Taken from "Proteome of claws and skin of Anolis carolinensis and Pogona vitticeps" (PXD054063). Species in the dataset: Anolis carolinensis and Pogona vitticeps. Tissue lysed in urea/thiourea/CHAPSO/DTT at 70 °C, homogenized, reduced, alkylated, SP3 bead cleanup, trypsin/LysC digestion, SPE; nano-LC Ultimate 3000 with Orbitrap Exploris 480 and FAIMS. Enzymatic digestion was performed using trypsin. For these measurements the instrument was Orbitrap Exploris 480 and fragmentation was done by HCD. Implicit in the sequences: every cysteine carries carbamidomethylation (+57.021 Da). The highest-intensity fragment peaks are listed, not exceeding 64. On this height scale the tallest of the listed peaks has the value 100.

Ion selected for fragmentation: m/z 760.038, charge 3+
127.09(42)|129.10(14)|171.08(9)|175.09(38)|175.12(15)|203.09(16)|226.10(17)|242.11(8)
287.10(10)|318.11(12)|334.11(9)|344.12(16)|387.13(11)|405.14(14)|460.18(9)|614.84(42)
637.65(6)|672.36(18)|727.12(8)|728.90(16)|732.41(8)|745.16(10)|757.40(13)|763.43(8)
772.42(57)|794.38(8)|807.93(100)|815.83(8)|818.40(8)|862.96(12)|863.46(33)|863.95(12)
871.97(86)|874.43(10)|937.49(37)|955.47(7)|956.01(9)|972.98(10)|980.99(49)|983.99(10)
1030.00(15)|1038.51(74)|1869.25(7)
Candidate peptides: {"AMDSMQASLDAEAKARNEAIR": "99%"}
Elemental formula: C91H156N30O34S2
Intensity explained: 68%
Stretches of unproven order: A1-M2, A11-I20
Identified fragments: 807.93 [y15++] | 871.97 [y16++] | 1038.51 [y19++] | 772.42 [y14++] | 980.99 [y18++] | 614.84 [y11++] | 175.09 [a2+] | 937.49 [y17++] | 672.36 [y12++] | 728.90 [y13++] | 203.09 [b2+] | 1030.00 [y19-NH3++] | 175.12 [y1+] | 405.14 [b4+] | 862.96 [y16-H2O++] | 318.11 [b3+] | 387.13 [b4-H2O+] | 334.11 [int. MDS]